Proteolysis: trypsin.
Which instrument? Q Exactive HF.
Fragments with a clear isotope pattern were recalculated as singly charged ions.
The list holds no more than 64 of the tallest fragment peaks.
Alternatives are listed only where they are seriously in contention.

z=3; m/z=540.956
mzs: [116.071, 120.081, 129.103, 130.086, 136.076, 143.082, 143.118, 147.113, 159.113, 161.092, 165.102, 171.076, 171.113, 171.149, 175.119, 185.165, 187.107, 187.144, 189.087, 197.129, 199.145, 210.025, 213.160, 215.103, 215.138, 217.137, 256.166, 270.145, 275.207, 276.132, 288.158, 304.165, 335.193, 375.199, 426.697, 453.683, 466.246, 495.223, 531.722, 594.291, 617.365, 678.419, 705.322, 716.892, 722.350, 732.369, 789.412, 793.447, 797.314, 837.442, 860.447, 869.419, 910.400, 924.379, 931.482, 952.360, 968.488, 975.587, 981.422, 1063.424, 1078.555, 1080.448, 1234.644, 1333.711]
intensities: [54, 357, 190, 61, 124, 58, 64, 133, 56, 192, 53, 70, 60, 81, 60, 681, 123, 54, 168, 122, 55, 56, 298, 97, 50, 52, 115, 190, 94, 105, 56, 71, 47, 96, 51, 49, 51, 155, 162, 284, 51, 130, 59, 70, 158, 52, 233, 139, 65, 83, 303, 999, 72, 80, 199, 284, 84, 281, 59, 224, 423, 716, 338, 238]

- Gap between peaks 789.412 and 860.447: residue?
  Taking the difference yields 71.035, in agreement with alanine (A), residue mass 71.037.

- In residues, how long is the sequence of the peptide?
  16 residues long.

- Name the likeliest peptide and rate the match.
  TSVVGVFAAGDVQDKK
ID confidence: high

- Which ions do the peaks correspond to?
  147.11  y1
275.21  y2
617.37  y5
789.41  y7
860.45  y8
931.48  y9
466.25  y9++
1078.56  y10
1234.64  y12
1333.71  y13
716.89  y14++
189.09  b2
288.16  b3
129.10  y1-H2O
130.09  y1-NH3
187.11  y3-NH3++
171.08  b2-H2O
270.15  b3-H2O
161.09  a2
256.17  int VVG
304.17  int GVF
120.08  imm. F

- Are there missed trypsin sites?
  Number missed: 1, directly after K15.

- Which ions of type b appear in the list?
  b2 and b3.